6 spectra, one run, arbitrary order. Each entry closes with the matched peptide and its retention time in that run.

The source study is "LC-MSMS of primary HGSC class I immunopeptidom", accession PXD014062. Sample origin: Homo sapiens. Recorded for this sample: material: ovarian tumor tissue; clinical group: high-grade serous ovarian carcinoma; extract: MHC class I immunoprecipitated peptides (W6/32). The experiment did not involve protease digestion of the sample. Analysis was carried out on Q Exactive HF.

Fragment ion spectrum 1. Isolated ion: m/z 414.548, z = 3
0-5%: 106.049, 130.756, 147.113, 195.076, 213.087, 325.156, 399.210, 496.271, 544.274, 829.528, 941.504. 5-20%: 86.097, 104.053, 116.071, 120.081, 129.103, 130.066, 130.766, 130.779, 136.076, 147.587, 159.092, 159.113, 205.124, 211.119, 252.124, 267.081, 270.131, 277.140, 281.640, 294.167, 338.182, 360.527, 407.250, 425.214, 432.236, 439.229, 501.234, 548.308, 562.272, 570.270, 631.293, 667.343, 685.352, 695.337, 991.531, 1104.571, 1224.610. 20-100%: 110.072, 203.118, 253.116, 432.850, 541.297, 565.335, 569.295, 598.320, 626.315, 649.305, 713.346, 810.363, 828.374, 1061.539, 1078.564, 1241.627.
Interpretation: HRLWSHRSY (0.99)
Marked peaks:
mz,ion
86.097,immonium L/I
110.072,immonium H
136.076,immonium Y
147.587,b2²⁺
159.092,immonium W
277.140,b2-NH3
281.640,y4²⁺
294.167,b2
325.156,y5²⁺
407.250,b3
425.214,y3
544.274,y8-NH3²⁺
562.272,y4
631.293,y5-H2O
649.305,y5
1104.571,y8
1241.627,precursor
tR = 26.2 min

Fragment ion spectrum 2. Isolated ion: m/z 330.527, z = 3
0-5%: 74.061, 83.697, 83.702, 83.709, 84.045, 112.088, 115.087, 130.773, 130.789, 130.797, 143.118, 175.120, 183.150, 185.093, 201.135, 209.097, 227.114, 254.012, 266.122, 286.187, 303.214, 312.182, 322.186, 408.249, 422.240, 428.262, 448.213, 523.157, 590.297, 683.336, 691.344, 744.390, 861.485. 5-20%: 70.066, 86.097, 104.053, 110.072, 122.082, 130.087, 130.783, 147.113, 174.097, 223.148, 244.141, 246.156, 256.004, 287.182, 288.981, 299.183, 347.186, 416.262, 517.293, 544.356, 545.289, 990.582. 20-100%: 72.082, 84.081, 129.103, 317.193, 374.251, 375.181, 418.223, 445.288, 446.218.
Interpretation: RSMAVAARK (0.99)
Marked peaks:
mz,ion
72.082,immonium V
74.061,y1²⁺
84.081,immonium K-NH3
104.053,immonium M
112.088,immonium R-NH3
129.103,y1-H2O
130.087,y1-NH3
147.113,y1
223.148,y4²⁺
227.114,b2-NH3
244.141,b2
286.187,y2-NH3
299.183,int(AAR)
303.214,y2
347.186,a3
374.251,y3
375.181,b3
418.223,a4
428.262,y4-NH3
445.288,y4
446.218,b4
517.293,a5
544.356,y5
545.289,b5
tR = 11.8 min

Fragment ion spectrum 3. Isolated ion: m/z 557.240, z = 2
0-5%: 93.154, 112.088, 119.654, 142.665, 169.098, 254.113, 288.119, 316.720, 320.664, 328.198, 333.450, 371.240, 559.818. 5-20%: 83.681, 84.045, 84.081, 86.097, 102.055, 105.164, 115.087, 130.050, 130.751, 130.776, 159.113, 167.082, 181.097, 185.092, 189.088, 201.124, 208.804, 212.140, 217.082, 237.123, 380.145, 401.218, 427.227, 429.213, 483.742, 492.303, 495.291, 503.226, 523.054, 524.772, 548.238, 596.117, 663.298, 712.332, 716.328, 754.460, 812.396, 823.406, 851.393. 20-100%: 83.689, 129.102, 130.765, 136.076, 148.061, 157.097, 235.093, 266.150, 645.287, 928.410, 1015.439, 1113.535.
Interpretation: YTDAPPAYSE (0.99)
Marked peaks:
mz,ion
84.045,immonium E-H2O
102.055,immonium E
130.050,y1-H2O
136.076,immonium Y
148.061,y1
217.082,y2-H2O
235.093,y2
237.123,a2
266.150,int(APP)
288.119,int(TDA)
380.145,b3
429.213,int(PPAY)
548.238,b5
645.287,b6
663.298,y6
716.328,b7
tR = 36.7 min

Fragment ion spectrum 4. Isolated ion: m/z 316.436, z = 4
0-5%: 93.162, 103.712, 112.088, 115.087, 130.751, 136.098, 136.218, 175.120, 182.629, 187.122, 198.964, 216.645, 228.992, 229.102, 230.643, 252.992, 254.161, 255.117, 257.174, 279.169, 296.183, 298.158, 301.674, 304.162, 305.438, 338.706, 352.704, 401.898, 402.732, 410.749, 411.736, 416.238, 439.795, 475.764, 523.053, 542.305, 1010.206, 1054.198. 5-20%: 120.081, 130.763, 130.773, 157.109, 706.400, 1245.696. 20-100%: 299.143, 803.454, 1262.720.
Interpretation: RRFPFVRER (0.99)
Marked peaks:
mz,ion
112.088,immonium R-NH3
120.081,immonium F
157.109,b2²⁺
175.120,y1
230.643,b3²⁺
279.169,b4²⁺
296.183,b2-NH3
304.162,y2
352.704,b5²⁺
475.764,y7²⁺
542.305,y4-NH3
706.400,y5
1262.720,precursor
tR = 37.9 min

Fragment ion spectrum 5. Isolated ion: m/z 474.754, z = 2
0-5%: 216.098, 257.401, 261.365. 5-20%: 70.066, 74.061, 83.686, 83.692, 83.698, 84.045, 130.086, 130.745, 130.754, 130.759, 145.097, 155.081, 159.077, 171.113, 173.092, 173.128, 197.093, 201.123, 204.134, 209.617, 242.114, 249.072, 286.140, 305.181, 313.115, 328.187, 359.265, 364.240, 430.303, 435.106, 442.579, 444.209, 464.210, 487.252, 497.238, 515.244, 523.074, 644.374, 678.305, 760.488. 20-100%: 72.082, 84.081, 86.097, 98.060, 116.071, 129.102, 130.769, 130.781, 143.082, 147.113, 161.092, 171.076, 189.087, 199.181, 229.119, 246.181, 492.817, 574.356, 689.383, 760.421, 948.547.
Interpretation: STADGSALVK (0.99)
Marked peaks:
mz,ion
72.082,immonium V
74.061,immonium T
84.081,immonium K-NH3
86.097,immonium L/I
129.102,y1-H2O
130.086,y1-NH3
145.097,int(TA-CO)
147.113,y1
155.081,int(TA-H2O)
159.077,int(SA)
161.092,a2
171.076,b2-H2O
173.092,int(TA)
189.087,b2
216.098,int(GSA)
242.114,b3-H2O
246.181,y2
359.265,y3
430.303,y4
574.356,y6
689.383,y7
760.421,y8
tR = 25.8 min

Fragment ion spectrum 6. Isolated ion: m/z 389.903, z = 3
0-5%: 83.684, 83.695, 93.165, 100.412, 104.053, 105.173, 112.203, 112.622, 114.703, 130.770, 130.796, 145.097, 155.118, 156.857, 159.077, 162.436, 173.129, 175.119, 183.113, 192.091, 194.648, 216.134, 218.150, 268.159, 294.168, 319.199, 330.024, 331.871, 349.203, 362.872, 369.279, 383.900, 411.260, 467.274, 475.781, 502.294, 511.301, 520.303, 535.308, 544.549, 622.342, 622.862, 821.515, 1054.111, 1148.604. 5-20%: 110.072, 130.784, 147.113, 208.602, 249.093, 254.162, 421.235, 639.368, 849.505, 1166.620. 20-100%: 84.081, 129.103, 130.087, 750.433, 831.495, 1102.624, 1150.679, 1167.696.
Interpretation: HRLQSKVTAK (0.99)
Marked peaks:
mz,ion
84.081,immonium K-NH3
110.072,immonium H
129.103,y1-H2O
130.087,y1-NH3
147.113,y1
218.150,y2
268.159,b4²⁺
294.168,b2
319.199,y3
383.900,precursor-H2O³⁺
467.274,b8-NH3²⁺
475.781,b8²⁺
502.294,b9-H2O²⁺
511.301,b9²⁺
535.308,b4
622.342,b5
750.433,b6
821.515,a7
831.495,b7-H2O
849.505,b7
1167.696,precursor
tR = 10.0 min